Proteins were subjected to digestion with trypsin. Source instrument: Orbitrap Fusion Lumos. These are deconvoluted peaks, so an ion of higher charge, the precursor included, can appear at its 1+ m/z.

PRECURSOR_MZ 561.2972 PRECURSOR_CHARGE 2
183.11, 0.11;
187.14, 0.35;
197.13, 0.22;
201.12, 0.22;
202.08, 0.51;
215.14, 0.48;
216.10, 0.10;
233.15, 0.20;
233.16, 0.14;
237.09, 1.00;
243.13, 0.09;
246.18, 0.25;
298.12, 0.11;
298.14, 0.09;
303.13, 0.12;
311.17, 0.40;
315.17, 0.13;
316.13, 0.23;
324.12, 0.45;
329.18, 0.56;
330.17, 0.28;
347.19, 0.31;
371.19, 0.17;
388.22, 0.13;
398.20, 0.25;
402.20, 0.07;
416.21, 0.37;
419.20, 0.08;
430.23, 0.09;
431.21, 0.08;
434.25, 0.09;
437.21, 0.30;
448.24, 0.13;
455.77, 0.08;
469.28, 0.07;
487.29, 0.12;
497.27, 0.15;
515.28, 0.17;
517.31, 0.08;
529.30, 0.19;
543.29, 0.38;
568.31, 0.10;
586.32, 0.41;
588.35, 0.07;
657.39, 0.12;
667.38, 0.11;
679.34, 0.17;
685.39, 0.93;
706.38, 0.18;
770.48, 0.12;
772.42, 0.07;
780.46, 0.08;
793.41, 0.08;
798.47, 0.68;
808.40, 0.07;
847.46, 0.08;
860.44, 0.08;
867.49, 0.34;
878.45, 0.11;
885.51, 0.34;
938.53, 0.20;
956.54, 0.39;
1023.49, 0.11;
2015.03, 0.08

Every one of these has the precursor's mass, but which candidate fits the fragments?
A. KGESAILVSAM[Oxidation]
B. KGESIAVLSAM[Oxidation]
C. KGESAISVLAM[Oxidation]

The answer is B. b and y ions matched: 8 for A, 11 for B and 7 for C.

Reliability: confident
Labelled peaks:
237.09: y(2)
324.12: y(3)
437.21: y(4)
315.17: b(3)
402.20: b(4)
515.28: b(5)
586.32: b(6)
685.39: b(7)
798.47: b(8)
885.51: b(9)
956.54: b(10)
419.20: y(4)-H2O
298.14: b(3)-NH3
497.27: b(5)-H2O
568.31: b(6)-H2O
667.38: b(7)-H2O
780.46: b(8)-H2O
867.49: b(9)-H2O
434.25: b(9)-H2O(2+)
938.53: b(10)-H2O
487.29: a(5)
657.39: a(7)
770.48: a(8)
529.30: precursor-CH4SO(2+)
183.11: int(SI-H2O)
201.12: int(SI)
330.17: int(ESI)